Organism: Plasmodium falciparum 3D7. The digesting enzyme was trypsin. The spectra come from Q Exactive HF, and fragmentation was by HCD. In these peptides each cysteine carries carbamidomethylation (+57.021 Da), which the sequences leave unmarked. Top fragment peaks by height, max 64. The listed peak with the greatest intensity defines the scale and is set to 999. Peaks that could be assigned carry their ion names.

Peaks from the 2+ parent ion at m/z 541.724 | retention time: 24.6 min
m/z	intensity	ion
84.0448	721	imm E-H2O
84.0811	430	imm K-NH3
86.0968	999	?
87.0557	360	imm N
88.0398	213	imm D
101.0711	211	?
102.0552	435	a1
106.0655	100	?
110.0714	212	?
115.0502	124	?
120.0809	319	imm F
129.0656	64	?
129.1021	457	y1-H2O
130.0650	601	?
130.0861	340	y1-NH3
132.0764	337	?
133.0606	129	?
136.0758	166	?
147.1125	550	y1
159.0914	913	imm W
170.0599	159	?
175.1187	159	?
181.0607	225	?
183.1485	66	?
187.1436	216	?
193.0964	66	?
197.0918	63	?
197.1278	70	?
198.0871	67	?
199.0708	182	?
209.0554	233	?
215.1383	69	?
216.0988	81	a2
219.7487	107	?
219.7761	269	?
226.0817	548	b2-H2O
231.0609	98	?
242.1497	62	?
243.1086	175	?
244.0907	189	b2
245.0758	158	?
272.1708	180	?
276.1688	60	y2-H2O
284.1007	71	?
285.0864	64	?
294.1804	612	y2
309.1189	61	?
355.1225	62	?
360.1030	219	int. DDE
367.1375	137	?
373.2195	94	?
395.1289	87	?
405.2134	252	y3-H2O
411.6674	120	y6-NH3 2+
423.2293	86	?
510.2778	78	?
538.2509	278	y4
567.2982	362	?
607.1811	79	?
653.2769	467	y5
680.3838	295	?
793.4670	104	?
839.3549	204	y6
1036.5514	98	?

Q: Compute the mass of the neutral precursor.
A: The expression (m/z − 1.00728) × 2 evaluates to 1081.433 Da.

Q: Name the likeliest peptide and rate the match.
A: ENWDDEFK
Posterior probability: 0.99

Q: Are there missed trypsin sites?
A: Missed cleavages: none.

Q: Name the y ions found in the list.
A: y1, y2, y4, y5 and y6.

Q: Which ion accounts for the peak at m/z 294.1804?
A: At m/z 294.1804 the ion is y2, which denotes the last 2 residues (FK), charge 1+.

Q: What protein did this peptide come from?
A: Phosphoethanolamine N-methyltransferase (PMT, Q8IDQ9), residues 166 to 173.